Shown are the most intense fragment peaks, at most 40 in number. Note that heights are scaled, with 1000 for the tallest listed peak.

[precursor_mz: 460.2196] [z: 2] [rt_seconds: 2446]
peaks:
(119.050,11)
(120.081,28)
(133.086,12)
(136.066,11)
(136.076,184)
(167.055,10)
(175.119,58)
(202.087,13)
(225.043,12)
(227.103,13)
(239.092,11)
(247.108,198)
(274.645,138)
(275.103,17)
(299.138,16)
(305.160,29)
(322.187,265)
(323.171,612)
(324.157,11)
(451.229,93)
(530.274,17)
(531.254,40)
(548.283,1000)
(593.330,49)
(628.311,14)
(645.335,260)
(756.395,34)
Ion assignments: {"y1": 175.119, "y2": 322.187, "y3": 451.229, "y4": 548.283, "y4(2+)": 274.645, "y5": 645.335, "y5(2+)": 323.171, "b2": 275.103, "y2-NH3": 305.160, "y4-H2O": 530.274, "y4-NH3": 531.254, "y5-NH3": 628.311, "a2": 247.108, "PE internal": 227.103, "PPE internal": 324.157, "immonium F": 120.081, "immonium Y": 136.076}
Proposed sequence: (-17.03)-QYPPEFR, 0.99
Mods: cyclisation to pyroglutamate on the N-terminus | Monoisotopic mass: 918.4236 Da | Share of listed intensity explained: 94% | Backbone bonds with an ion: 5 of 6 | Protein's organism: Homo sapiens | Observed mass: 918.425 Da | Residues whose order the peaks leave open: Q1-Y2

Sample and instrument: Sample source (organism): Homo sapiens. Digest: trypsin. Precursor fragmentation: HCD.